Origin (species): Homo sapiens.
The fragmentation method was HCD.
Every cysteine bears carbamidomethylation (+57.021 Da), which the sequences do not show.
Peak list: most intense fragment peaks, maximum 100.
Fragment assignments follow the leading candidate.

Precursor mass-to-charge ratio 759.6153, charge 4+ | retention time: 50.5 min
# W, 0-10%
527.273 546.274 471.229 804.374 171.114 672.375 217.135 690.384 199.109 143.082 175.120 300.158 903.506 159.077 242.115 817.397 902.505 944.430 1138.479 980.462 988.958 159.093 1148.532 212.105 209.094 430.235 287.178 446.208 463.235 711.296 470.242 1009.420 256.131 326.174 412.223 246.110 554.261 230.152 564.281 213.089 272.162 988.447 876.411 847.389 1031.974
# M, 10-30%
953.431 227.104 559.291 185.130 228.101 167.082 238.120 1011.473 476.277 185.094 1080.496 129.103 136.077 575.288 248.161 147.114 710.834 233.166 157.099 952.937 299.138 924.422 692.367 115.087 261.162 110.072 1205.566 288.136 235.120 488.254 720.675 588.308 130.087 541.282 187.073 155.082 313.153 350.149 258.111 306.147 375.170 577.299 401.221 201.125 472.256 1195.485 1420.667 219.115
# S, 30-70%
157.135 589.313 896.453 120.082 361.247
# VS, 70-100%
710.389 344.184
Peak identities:
  147.114 y1 +K
  248.161 y2 +T
  361.247 y3 +L
  476.277 y4 +D
  710.389 y6 +PH
  896.453 y8 +GE
  1011.473 y9 +D
  1148.532 y10 +H
  1205.566 y11 +G
  1420.667 y14 +GSA
  710.834 y14++
  847.389 y16++ +SW
  924.422 y18++ +PG
  952.937 y19++ +G
  988.447 y20++ +A
  1031.974 y21++ +S
  1080.496 y22++ +P
  720.675 y22+++
  185.130 b2 +AL
  272.162 b3 +S
  430.235 b5 +SA
  577.299 b6 +F
  690.384 b7 +L
  129.103 y1-H2O
  130.087 y1-NH3
  230.152 y2-H2O
  692.367 y6-H2O
  944.430 y19-NH3++
  412.223 b5-H2O
  559.291 b6-H2O
  672.375 b7-H2O
  157.135 a2
  155.082 int(GP)
  157.099 int(PS-CO)
  159.077 int(SA)
  167.082 int(PS-H2O)
  171.114 int(LG)
  185.094 int(PS)
  187.073 int(GE)
  199.109 int(EP-CO)
  201.125 int(LS)
  209.094 int(EP-H2O)
  212.105 int(GPG)
  219.115 int(AF)
  227.104 int(EP)
  228.101 int(SSA-H2O)
  233.166 int(FL-CO)
  235.120 int(PH)
  238.120 int(PSA-H2O)
  242.115 int(PGS)
  246.110 int(SSA)
  256.131 int(PSA)
  261.162 int(FL)
  288.136 int(SAF-H2O)
  299.138 int(GPGS)
  300.158 int(LGE)
  306.147 int(SAF)
  313.153 int(PSAG)
  350.149 int(PHD)
  463.235 int(PHDL)
  564.281 int(PHDLT)
  110.072 Imm-H
  120.082 Imm-F
  159.093 Imm-W
  953.431 y19++ 13C
Candidates: {"ALSSAFLGEPSAGPGSWGSAGHDGEPHDLTK": "99%"}
Modified residues: none
Mass error: +8.7 ppm
Intensity explained: 70%
Cleavages seen: 21 of 30
From protein: Arf-GAP with SH3 domain, ANK repeat and PH domain-containing protein 3 (ASAP3, Q8TDY4)
Location: 396-426
Protein's organism: Homo sapiens
Precursor neutral mass: 3034.432 Da
Order taken from the database: A1-L2, S4-A5, G8-E9, P14-G15, S16-W17, G18-A20, G24-E25, P26-H27